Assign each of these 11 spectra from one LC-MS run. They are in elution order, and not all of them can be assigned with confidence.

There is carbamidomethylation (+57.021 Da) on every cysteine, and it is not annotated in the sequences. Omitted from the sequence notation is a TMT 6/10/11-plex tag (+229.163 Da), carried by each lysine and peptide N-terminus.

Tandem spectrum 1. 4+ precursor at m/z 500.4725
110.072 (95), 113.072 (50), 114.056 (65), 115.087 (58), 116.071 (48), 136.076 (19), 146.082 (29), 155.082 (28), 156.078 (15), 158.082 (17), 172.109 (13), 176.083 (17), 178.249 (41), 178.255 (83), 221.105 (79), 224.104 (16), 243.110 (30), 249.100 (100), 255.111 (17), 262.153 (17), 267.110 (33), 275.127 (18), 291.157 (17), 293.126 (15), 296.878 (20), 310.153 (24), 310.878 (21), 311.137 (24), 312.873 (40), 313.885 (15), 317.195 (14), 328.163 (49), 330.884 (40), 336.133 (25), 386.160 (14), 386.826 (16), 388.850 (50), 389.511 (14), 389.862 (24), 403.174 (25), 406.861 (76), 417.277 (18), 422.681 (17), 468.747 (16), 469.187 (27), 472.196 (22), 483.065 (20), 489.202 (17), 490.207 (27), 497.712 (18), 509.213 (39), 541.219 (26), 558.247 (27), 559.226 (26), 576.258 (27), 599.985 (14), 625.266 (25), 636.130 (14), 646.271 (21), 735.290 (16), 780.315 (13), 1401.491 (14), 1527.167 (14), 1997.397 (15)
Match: none found

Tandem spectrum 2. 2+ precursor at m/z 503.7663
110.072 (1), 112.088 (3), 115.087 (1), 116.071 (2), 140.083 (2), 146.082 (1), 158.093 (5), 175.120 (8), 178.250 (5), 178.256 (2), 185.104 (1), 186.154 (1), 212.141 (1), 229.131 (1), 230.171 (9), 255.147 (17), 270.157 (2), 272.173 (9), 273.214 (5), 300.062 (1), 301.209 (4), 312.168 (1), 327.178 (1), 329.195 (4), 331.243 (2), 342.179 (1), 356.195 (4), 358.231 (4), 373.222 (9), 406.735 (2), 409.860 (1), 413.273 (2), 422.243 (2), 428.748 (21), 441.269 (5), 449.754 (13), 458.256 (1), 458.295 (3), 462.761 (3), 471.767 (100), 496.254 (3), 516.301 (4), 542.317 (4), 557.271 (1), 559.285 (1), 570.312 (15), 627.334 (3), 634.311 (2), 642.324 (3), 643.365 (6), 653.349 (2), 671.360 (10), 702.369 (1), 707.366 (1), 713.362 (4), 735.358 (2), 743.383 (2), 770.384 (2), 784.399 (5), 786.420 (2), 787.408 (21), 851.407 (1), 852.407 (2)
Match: AGM[Oxidation]ETPR
P(correct): 0.75
Next best: something else (0.25)
Matched peaks: p-CH4SO^2+ 471.77; y2-NH3 255.15; b4-CH4SO 570.31; b5-CH4SO 671.36; y2 272.17; cleaved tag 230.17; y3 373.22; y1 175.12; b3-CH4SO 441.27; y1-NH3 158.09; a1 273.21; y3-NH3 356.20; b2 358.23; b1 301.21; y6-CH4SO 642.32; R-NH3 immonium 112.09; b5 735.36; b4 634.31; a5 707.37

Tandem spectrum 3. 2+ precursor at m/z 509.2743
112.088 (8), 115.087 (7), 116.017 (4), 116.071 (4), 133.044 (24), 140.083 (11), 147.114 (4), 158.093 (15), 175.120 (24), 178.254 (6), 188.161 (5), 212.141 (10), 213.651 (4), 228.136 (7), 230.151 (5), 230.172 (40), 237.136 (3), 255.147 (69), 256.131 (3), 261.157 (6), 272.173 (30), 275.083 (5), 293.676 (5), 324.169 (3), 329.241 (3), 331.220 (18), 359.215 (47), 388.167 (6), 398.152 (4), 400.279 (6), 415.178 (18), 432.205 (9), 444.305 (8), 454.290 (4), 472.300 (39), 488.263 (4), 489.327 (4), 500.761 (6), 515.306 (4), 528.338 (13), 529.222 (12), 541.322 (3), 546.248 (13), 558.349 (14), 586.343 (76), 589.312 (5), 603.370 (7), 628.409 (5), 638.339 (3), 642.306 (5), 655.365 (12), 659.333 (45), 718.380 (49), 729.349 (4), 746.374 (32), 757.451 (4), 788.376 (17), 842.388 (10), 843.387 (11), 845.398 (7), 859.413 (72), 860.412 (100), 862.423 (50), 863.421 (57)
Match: not identified

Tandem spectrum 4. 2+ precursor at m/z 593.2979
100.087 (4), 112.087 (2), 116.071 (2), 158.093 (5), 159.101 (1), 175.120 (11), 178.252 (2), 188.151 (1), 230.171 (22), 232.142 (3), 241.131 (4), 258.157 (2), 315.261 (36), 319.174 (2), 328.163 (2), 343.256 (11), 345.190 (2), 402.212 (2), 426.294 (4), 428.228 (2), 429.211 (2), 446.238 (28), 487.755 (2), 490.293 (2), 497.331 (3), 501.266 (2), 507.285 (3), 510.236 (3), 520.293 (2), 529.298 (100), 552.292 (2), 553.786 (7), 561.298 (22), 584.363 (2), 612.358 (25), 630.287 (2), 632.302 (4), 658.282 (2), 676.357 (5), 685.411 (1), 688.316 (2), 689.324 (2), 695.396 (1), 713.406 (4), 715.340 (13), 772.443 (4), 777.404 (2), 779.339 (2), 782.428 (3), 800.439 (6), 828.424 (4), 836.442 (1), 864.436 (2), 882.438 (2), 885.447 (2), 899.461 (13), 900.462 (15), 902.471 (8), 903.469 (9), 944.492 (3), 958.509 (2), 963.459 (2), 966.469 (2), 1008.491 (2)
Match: no reliable match

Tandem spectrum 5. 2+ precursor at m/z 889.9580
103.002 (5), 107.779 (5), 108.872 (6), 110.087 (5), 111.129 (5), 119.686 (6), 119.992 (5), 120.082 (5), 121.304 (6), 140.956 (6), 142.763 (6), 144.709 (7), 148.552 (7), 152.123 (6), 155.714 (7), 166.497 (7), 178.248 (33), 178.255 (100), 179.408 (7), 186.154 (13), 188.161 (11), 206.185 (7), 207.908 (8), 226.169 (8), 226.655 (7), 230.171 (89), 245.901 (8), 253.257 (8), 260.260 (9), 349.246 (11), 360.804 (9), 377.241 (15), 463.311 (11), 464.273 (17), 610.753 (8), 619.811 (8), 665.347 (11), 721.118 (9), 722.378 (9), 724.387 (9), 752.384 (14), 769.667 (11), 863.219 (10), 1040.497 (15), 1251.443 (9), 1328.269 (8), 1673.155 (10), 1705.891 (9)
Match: FSNSSSSNEFSK
P(correct): 0.85
Next best: something else (0.15)
Precursor mass error: +7.1 ppm
Explained intensity: 32%
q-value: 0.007
Matched peaks: cleaved tag 230.17; b2 464.27; b1 377.24; b8 1040.50; b5 752.38; b4 665.35; a1 349.25; y2 463.31; a5 724.39; F immonium 120.08

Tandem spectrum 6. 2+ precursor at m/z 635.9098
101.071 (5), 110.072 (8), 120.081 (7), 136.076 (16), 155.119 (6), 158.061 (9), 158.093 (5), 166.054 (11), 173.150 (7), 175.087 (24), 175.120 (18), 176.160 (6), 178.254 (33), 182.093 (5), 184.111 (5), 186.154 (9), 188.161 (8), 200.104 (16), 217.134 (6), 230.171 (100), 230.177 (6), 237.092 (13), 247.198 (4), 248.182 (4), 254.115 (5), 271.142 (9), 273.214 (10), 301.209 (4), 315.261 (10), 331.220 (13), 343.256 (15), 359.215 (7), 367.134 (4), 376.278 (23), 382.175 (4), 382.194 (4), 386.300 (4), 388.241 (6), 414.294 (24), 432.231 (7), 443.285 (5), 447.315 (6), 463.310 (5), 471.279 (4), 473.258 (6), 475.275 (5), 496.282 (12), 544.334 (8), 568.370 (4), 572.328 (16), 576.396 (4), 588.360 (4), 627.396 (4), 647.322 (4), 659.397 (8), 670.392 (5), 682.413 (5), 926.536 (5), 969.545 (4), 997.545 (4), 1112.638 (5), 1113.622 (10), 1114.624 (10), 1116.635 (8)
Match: no reliable match

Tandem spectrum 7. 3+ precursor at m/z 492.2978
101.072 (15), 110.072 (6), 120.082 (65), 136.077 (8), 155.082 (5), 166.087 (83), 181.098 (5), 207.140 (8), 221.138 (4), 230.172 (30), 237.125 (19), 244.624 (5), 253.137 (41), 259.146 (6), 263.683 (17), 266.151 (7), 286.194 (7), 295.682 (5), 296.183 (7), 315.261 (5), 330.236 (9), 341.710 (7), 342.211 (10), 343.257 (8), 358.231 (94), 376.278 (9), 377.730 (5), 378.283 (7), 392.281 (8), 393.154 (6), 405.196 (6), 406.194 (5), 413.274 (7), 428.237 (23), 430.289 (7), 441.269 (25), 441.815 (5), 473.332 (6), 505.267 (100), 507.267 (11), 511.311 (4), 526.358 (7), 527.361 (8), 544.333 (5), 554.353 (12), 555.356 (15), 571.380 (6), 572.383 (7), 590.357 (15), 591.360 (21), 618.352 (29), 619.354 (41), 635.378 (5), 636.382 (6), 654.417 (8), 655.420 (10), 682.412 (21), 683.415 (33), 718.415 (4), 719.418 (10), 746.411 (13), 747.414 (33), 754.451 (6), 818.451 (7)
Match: unidentified

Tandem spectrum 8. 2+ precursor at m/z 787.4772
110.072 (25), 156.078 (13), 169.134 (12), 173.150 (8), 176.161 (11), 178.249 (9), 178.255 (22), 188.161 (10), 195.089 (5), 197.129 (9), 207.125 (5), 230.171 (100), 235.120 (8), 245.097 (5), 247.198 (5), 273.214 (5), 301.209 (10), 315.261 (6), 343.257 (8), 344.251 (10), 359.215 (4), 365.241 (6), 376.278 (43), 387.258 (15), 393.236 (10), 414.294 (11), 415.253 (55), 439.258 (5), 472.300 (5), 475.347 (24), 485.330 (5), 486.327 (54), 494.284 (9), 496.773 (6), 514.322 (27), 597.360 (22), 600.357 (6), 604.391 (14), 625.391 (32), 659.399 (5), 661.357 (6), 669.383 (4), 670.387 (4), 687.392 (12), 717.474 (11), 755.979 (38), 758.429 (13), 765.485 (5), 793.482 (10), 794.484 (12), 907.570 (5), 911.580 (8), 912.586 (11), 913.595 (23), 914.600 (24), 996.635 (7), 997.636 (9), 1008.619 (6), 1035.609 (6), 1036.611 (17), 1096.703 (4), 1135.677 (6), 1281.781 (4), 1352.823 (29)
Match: no confident match

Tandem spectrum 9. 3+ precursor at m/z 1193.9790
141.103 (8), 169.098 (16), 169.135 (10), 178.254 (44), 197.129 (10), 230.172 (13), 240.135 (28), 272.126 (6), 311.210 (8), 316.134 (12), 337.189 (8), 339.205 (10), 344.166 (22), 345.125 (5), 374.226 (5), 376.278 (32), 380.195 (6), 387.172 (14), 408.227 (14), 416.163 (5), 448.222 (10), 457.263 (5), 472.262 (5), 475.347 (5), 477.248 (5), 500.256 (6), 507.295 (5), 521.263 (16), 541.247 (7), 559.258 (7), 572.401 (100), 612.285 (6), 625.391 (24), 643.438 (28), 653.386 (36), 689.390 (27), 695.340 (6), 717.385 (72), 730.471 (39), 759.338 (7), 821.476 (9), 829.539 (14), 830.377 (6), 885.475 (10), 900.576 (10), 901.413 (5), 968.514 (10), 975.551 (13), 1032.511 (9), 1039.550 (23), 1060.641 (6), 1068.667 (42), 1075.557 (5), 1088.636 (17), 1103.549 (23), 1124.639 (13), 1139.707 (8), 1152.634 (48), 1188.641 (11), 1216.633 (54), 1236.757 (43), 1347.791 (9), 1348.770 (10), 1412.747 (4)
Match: not identified

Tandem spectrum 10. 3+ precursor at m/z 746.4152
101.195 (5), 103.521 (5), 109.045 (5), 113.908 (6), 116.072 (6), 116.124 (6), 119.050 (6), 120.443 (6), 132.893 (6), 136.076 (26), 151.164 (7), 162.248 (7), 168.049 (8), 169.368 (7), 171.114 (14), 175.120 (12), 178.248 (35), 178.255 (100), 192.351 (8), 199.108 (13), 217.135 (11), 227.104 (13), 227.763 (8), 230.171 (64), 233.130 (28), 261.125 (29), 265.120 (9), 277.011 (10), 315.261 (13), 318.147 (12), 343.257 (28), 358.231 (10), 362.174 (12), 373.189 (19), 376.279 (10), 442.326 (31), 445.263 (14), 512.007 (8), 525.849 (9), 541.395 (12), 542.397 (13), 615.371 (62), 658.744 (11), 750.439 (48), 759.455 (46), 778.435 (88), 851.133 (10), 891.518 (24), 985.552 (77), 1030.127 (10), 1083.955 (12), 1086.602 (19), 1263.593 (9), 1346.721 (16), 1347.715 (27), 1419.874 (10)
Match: QSLGYIPYTPEPFQIVR
P(correct): 0.98
Precursor mass error: +6.4 ppm
Explained intensity: 48%
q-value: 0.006
Matched peaks: b5 778.44; y8 985.55; cleaved tag 230.17; b4 615.37; a5 750.44; y6 759.46; Y immonium 136.08; b6 891.52; y9 1086.60; int PFQ 373.19; y11 1346.72; b2 445.26; int PYT 362.17; y1 175.12; b1 358.23

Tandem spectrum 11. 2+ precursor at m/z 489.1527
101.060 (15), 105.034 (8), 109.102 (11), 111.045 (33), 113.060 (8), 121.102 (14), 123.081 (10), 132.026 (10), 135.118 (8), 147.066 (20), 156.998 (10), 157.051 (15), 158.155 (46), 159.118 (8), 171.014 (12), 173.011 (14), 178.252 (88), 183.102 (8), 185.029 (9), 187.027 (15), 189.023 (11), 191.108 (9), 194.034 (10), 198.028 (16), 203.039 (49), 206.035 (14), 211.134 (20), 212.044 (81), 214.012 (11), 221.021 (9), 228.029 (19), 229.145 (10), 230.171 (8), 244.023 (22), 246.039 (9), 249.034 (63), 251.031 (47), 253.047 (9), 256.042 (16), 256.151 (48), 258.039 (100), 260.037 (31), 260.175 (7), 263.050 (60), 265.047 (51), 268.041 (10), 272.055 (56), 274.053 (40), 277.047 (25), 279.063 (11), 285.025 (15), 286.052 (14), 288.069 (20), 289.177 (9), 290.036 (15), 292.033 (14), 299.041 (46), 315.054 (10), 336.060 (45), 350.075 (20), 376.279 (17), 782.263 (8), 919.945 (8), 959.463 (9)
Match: no reliable match

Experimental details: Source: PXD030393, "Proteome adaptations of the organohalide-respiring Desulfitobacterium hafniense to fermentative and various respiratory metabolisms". Sampled organism(s): Desulfitobacterium hafniense DCB-2. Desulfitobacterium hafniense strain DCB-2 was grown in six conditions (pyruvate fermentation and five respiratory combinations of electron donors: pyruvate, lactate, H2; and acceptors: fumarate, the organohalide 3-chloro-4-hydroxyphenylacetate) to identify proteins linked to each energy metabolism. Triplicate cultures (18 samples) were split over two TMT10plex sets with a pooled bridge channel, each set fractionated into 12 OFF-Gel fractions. Experimental condition: strain: DCB-2; material: cells; extract: OFF-Gel peptide fraction; fraction: 07. Protease for the digest: trypsin. Acquisition details: instrument Orbitrap Fusion Lumos, fragmentation HCD.